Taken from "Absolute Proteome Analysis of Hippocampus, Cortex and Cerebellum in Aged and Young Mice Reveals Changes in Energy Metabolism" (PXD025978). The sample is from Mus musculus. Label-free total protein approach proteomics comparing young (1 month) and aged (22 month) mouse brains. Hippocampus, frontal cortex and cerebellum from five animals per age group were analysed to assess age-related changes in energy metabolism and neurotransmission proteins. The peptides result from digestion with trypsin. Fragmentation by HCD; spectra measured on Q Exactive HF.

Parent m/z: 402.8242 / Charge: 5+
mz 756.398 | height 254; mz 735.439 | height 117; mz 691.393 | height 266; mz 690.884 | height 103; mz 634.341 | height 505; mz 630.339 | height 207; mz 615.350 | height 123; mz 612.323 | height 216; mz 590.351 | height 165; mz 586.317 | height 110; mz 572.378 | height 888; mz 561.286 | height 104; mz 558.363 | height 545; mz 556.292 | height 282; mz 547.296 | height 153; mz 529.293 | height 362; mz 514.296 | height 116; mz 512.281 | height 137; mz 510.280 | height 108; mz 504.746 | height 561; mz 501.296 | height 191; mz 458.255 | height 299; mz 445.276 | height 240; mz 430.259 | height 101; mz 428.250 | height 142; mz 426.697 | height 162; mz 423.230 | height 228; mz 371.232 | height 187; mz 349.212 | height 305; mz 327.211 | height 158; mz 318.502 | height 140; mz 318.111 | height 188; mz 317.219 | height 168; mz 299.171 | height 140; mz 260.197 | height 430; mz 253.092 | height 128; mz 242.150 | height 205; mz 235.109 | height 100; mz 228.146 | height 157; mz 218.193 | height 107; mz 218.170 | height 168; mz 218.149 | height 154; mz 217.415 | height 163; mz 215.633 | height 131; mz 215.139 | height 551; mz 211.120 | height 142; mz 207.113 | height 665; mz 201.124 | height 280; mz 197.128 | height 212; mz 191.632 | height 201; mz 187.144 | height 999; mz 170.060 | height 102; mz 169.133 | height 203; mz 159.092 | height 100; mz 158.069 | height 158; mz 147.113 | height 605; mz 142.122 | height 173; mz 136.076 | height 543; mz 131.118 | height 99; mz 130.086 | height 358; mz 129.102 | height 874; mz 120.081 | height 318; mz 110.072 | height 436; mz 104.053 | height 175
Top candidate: ARVMATIGVTRGLGDHDLK
Assignment confidence: confident, 99%
Mods: none; Calculated monoisotopic mass: 2009.0840 Da; Bond coverage: 10 of 18; Taxon: Mus musculus; Precursor neutral mass: 2009.085 Da
Peaks accounted for:
y1	147.113
y2	260.197
y4	512.281
y10++	556.292
y12++	634.341
y12+++	423.230
y13++	690.884
b2	228.146
b3	327.211
b4	458.255
b5	529.293
b6	630.339
y1-H2O	129.102
y1-NH3	130.086
y10-H2O++	547.296
b2-NH3	211.120
b6-H2O	612.323
a4	430.259
a5	501.296
int TIGV	371.232
imm(M)	104.053
imm(H)	110.072